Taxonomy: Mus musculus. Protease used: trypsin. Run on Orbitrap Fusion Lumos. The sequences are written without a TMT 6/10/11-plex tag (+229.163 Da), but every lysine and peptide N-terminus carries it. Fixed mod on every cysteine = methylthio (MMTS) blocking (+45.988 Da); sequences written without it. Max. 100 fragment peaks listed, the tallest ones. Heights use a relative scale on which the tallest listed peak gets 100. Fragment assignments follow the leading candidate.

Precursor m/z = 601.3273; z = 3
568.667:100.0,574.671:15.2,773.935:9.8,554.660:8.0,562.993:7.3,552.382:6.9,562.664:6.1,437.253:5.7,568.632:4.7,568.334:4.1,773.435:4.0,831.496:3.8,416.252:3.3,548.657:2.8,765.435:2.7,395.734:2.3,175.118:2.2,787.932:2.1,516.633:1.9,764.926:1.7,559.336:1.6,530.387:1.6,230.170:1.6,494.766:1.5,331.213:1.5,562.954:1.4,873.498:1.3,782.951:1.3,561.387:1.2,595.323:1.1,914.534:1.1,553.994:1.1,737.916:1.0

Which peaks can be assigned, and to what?
175.118	y1
230.170	intact tag
331.213	y3 2+
395.734	y4 2+
416.252	b3 2+
437.253	y5-H3PO4 2+
494.766	y6-H3PO4 2+
568.667	precursor-H3PO4 3+
595.323	precursor-H2O 3+
765.435	b7-H3PO4 2+
773.435	y4-NH3
831.496	b3
873.498	y5-H3PO4
914.534	b4-H3PO4

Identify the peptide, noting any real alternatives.
KEDT[Phospho]EKER, probability 99%